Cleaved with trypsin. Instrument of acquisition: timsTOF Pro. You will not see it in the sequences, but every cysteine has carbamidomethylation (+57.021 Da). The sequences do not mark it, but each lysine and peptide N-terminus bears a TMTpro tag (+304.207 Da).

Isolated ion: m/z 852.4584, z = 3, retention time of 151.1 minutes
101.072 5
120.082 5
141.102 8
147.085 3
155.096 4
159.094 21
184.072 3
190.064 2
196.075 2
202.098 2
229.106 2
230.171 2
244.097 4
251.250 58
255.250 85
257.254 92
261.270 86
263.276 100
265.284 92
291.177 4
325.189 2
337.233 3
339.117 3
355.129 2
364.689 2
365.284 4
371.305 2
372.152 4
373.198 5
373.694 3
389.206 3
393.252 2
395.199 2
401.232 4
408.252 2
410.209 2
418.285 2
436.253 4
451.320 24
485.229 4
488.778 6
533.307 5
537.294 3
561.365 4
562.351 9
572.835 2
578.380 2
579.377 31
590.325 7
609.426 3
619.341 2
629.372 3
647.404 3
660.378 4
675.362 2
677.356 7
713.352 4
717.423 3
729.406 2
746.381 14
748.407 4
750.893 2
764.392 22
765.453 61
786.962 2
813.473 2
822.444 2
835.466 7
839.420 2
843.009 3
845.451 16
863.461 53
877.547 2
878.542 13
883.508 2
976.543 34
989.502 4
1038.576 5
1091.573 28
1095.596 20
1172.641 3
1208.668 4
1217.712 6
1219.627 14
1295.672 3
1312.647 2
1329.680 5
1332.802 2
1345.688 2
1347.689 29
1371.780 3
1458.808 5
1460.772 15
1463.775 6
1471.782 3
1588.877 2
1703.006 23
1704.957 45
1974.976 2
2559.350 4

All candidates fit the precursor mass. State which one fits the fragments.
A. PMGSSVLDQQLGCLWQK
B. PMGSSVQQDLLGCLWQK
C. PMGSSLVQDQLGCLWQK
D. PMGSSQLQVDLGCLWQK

Answer: A (PMGSSVLDQQLGCLWQK). b and y ions that find a matching peak: 17 for A, 14 for B, 15 for C and 13 for D.

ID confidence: secure, 99%
Peak assignments: 101.072 [imm Q]; 159.094 [imm W]; 372.152 [internal-DQQ]; 451.320 [y1]; 533.307 [b2]; 561.365 [y2-H2O]; 562.351 [y2-NH3]; 579.377 [y2]; 590.325 [b3]; 677.356 [b4]; 746.381 [b5-H2O]; 764.392 [b5]; 765.453 [y3]; 835.466 [a6]; 845.451 [b6-H2O]; 863.461 [b6]; 878.542 [y4]; 976.543 [b7]; 1038.576 [y5]; 1091.573 [b8]; 1095.596 [y6]; 1208.668 [y7]; 1219.627 [b9]; 1329.680 [b10-H2O]; 1347.689 [b10]; 1460.772 [b11]